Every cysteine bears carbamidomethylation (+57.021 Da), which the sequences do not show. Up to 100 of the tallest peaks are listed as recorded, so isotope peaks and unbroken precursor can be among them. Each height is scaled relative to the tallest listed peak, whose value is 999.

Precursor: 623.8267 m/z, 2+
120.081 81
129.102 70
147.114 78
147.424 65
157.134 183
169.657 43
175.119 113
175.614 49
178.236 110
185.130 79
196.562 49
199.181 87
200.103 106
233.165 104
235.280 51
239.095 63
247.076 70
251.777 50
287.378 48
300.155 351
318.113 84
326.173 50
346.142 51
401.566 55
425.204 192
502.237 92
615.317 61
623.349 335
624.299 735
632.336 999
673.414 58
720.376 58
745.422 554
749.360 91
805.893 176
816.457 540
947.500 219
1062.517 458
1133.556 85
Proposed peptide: LADMAIGVETAR
Estimated confidence: 99%
Also possible: none found
Modifications: none | Chemical formula: C52H91N15O18S | Monoisotopic mass: 1245.6387 Da | Precursor error: +0.1 ppm | Termini: one end was not made by the enzyme
What each peak is: 157.134 is a2, 175.119 is y1, 185.130 is b2, 247.076 is int DM, 300.155 is b3, 318.113 is int ADM, 502.237 is b5, 615.317 is b6, 632.336 is y6, 745.422 is y7, 816.457 is y8, 947.500 is y9, 1062.517 is y10, 1133.556 is y11

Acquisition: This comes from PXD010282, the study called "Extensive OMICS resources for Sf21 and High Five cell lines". The study's record names Spodoptera frugiperda and Trichoplusia ni. Sample details: strain: High Five; material: cells; extract: tryptic peptides, high pH reversed-phase prefractionated; method: MaxQuant Andromeda peak list, HCD FTMS. The digestion used trypsin. Where isotope peaks gave a fragment's charge, it was converted to its singly charged m/z.